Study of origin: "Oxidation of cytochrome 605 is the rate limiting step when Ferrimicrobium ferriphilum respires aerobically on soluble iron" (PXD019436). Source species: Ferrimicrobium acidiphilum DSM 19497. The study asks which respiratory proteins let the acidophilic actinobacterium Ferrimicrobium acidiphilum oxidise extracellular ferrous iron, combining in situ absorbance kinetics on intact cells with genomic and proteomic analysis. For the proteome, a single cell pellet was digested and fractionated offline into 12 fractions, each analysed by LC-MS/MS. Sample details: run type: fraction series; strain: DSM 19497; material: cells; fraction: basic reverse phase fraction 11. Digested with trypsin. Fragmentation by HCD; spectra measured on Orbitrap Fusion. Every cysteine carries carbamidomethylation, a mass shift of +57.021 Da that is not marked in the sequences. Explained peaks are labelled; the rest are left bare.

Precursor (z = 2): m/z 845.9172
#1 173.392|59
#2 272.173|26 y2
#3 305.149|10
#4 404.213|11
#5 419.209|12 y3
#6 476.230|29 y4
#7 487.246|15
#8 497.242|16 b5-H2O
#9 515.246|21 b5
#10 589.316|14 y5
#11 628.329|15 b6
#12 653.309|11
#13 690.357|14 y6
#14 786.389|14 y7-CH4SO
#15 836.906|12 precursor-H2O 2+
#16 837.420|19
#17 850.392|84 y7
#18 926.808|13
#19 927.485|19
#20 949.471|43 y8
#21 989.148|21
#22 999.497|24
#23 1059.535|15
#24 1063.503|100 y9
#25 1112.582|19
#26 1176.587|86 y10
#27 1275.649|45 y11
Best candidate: GETQVLNVCTLGM[+15.9949]PR [high, 99%]
PTMs: oxidation on M13
Calculated monoisotopic mass: 1689.8178 Da
Precursor error: +1.2 ppm
Explained intensity: 69%
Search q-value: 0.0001
Species: Ferrimicrobium acidiphilum
Residues whose order the peaks leave open: G1-Q4, P14-R15